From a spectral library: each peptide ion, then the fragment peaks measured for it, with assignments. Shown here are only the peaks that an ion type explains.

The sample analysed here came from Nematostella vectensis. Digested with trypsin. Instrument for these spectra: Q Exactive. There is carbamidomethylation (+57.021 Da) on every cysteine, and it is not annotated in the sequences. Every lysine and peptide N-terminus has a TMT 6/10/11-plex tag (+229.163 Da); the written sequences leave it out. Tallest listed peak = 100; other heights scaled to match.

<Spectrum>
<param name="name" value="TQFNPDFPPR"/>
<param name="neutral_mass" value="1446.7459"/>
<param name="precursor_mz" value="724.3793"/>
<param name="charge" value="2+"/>
<moz>112.087 120.080 175.118 230.169 255.144 272.170 331.217 352.197 369.223 459.275 516.291 606.343 720.385 728.369 932.463 1079.531</moz>
<i>32 13 21 41 10 9 11 27 18 15 100 10 27 7 54 9</i>
<assignment>"immonium R-NH3" "immonium F" "y1" "tag ion" "y2-NH3" "y2" "b1" "y3-NH3" "y3" "b2" "y4" "b3" "b4" "y6" "b6" "b7"</assignment>
</Spectrum>
How sure: firm

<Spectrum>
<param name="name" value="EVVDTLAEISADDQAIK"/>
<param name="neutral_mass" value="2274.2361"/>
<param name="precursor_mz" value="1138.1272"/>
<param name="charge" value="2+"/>
<moz>230.170 359.212 376.275 430.285 458.280 489.358 557.348 560.397 672.375 688.452 773.425 803.478 886.501 918.505 957.541 1076.566 1086.591 1129.107 1189.655 1199.664 1318.694 1389.735 1587.771 1603.858 1718.890</moz>
<i>100 49 75 14 47 26 18 14 54 27 33 24 21 11 25 26 30 21 18 22 15 25 11 16 15</i>
<assignment>"tag ion" "b1" "y1" "a2" "b2" "y2" "b3" "y3" "b4" "y4" "b5" "y5" "b6" "y6" "b7" "y8" "b8" "precursor-H2O++" "y9" "b9" "y10" "y11" "b13" "y13" "y14"</assignment>
</Spectrum>
How sure: firm

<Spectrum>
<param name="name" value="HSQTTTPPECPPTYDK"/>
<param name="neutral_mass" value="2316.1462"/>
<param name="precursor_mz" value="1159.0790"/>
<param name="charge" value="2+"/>
<moz>230.169 339.233 367.228 376.274 454.260 484.184 491.301 554.324 564.306 574.248 582.317 654.364 665.355 683.365 756.417 766.401 784.412 852.463 857.466 867.448 885.460 949.516 1109.547 1208.608 1335.639 1432.693</moz>
<i>100 15 46 81 20 8 12 7 5 8 22 12 5 21 8 14 25 12 17 32 44 63 14 6 10 45</i>
<assignment>"tag ion" "a1" "b1" "y1" "b2" "internal PPEC" "y2" "a3" "b3-H2O" "internal PPTYD" "b3" "y3" "b4-H2O" "b4" "a5" "b5-H2O" "b5" "y5" "a6" "b6-H2O" "b6" "y6" "y7" "b9" "y9" "y10"</assignment>
</Spectrum>
How sure: firm

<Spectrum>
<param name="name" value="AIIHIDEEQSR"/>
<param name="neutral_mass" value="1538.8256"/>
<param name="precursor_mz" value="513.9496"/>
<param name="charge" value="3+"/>
<moz>102.055 110.071 112.087 158.092 175.119 223.155 230.170 245.076 245.124 251.150 374.118 386.295 390.209 414.290 499.379 519.251 527.374 630.282 636.437 648.293 664.432 763.319 876.403 892.543 1013.461</moz>
<i>2 100 2 4 10 4 7 2 2 2 2 4 4 35 5 6 54 2 4 13 17 27 16 4 5</i>
<assignment>"immonium E" "immonium H" "immonium R-NH3" "y1-NH3" "y1" "internal IH-CO" "tag ion" "internal DE" "y2-NH3" "internal IH" "internal DEE" "a2" "y3" "b2" "a3" "y4" "b3" "y5-H2O" "a4" "y5" "b4" "y6" "y7" "b6" "y8"</assignment>
</Spectrum>
How sure: firm